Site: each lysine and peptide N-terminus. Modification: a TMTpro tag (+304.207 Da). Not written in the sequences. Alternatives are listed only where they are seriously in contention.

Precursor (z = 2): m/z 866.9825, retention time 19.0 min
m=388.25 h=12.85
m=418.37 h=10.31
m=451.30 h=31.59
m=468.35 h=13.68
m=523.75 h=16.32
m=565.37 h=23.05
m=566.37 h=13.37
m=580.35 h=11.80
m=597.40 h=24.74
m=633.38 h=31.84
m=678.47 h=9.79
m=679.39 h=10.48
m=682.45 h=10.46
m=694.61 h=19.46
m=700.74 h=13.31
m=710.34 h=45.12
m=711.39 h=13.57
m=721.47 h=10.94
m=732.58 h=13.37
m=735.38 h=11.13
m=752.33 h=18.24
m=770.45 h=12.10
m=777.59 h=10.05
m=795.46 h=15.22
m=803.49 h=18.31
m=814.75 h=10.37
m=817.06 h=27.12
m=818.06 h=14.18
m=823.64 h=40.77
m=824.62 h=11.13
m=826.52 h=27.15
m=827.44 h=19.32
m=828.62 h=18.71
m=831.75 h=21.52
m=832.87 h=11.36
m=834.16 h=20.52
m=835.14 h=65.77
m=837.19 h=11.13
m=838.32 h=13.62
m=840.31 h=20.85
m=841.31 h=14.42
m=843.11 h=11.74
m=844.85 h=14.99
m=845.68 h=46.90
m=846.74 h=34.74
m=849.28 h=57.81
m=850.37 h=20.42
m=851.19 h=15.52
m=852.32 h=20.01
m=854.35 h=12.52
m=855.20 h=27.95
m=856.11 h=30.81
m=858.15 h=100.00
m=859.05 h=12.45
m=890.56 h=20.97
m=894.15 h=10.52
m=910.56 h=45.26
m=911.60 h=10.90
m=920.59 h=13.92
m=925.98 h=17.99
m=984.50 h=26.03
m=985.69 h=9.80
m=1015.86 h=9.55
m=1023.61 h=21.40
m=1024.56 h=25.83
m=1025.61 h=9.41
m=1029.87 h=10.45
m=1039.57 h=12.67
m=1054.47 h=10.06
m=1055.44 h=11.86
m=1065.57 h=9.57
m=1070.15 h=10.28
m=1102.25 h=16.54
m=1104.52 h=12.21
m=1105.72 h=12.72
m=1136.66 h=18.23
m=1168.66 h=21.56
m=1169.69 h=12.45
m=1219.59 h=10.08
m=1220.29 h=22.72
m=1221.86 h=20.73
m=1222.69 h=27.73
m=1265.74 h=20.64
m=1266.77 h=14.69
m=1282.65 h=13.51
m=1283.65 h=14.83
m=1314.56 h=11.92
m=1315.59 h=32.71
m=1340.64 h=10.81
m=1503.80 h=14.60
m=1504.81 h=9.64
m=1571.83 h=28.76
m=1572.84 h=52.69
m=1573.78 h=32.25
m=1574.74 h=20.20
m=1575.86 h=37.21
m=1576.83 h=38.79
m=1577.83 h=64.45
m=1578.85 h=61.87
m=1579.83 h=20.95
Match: YELLSEENK
Estimated confidence: 99%
Close rivals: nothing close
Chemical formula: C65[13C]14H127N13[15N]4O25
Precursor error: -2.1 ppm
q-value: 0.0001
Source protein: Bromodomain adjacent to zinc finger domain protein 1A (BAZ1A, Q9NRL2)
Organism: Homo sapiens
Precursor neutral mass: 1731.950 Da
Fragment matches: {"451.30": "y1", "468.35": "b1", "565.37": "y2", "597.40": "b2", "633.38": "y8^2", "682.45": "a3", "694.61": "y3", "710.34": "b3", "711.39": "b3+i", "823.64": "y4", "824.62": "y4+i", "858.15": "precursor-H2O^2", "910.56": "y5", "911.60": "y5+i", "1023.61": "y6", "1039.57": "b6", "1136.66": "y7", "1168.66": "b7", "1169.69": "b7+i", "1265.74": "y8", "1266.77": "y8+i", "1282.65": "b8"}

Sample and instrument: The sample is from Homo sapiens. Recorded for this sample: strain: HEK293T; material: cultured cells; extract: AHA-labelled newly synthesized proteins, streptavidin enrichment. Peptides were generated by digestion with trypsin. Fragmentation: CID; instrument: Orbitrap Fusion Lumos. MS2 resolution: low (0.5 m/z tolerance).